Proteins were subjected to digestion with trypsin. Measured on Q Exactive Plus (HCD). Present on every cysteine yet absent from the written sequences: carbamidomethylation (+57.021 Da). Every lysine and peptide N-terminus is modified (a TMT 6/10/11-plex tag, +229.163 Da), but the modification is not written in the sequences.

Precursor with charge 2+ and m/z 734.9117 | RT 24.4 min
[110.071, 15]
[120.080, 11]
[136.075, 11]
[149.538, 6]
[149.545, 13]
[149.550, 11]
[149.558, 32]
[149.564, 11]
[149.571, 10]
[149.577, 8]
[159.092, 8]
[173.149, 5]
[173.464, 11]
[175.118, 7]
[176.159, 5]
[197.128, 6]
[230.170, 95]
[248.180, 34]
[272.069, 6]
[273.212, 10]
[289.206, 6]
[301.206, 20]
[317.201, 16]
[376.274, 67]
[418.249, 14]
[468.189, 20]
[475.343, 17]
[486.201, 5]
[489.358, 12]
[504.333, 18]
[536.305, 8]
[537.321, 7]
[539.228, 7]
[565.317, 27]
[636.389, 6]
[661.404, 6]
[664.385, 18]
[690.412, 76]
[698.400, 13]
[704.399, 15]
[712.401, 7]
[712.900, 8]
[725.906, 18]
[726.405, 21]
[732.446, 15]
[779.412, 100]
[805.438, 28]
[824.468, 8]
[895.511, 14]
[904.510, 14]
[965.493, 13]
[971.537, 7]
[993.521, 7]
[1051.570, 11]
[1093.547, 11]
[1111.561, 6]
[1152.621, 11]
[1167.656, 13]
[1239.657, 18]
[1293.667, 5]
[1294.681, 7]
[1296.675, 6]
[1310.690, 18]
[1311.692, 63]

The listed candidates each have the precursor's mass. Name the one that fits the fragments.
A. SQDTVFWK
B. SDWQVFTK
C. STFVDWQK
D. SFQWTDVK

STFVDWQK, labeled C.

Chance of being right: 99%
Matched peaks:
- 120.080: imm. F
- 159.092: imm. W
- 230.170: cleaved tag
- 289.206: a1
- 317.201: b1
- 376.274: y1
- 418.249: b2
- 504.333: y2
- 537.321: a3
- 565.317: b3
- 636.389: a4
- 664.385: b4
- 690.412: y3
- 725.906: parent-H2O(2+)
- 726.405: parent-NH3(2+)
- 779.412: b5
- 805.438: y4
- 904.510: y5
- 965.493: b6
- 1051.570: y6
- 1093.547: b7
- 1152.621: y7